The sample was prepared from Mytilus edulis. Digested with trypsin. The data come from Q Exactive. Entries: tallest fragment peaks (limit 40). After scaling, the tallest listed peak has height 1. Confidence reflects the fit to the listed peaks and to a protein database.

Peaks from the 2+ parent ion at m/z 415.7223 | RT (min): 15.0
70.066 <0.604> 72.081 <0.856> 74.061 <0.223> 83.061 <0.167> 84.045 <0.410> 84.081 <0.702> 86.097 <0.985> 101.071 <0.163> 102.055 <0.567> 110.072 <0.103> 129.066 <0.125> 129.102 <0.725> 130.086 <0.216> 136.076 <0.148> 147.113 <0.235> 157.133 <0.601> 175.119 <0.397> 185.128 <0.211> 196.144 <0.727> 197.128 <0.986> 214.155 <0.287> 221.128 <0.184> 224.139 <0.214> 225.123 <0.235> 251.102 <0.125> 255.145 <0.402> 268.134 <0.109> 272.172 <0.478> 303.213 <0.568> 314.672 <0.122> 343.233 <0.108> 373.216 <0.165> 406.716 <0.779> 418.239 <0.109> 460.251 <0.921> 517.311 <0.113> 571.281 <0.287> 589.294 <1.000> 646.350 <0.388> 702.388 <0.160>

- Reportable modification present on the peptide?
  None to report.

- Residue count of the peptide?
  7 residues in total.

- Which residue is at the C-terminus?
  The residue is arginine (R).

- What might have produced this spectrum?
  QLESTPR (high, 99%)

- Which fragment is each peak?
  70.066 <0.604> [Imm-P] 72.081 <0.856> [?] 74.061 <0.223> [Imm-T] 83.061 <0.167> [?] 84.045 <0.410> [Imm-E-H2O] 84.081 <0.702> [?] 86.097 <0.985> [Imm-L/I] 101.071 <0.163> [a1] 102.055 <0.567> [Imm-E] 110.072 <0.103> [?] 129.066 <0.125> [?] 129.102 <0.725> [?] 130.086 <0.216> [?] 136.076 <0.148> [?] 147.113 <0.235> [?] 157.133 <0.601> [?] 175.119 <0.397> [y1] 185.128 <0.211> [?] 196.144 <0.727> [?] 197.128 <0.986> [?] 214.155 <0.287> [a2] 221.128 <0.184> [?] 224.139 <0.214> [b2-H2O] 225.123 <0.235> [b2-NH3] 251.102 <0.125> [?] 255.145 <0.402> [y2-NH3] 268.134 <0.109> [?] 272.172 <0.478> [y2] 303.213 <0.568> [?] 314.672 <0.122> [?] 343.233 <0.108> [?] 373.216 <0.165> [y3] 406.716 <0.779> [parent-H2O 2+] 418.239 <0.109> [?] 460.251 <0.921> [y4] 517.311 <0.113> [?] 571.281 <0.287> [y5-H2O] 589.294 <1.000> [y5] 646.350 <0.388> [?] 702.388 <0.160> [?]

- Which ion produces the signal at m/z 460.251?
  The ion y4 accounts for m/z 460.251: the last 4 residues (STPR), charge 1+.

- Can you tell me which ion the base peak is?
  Identity of m/z 589.294: y5 - the last 5 residues (ESTPR), charge 1+.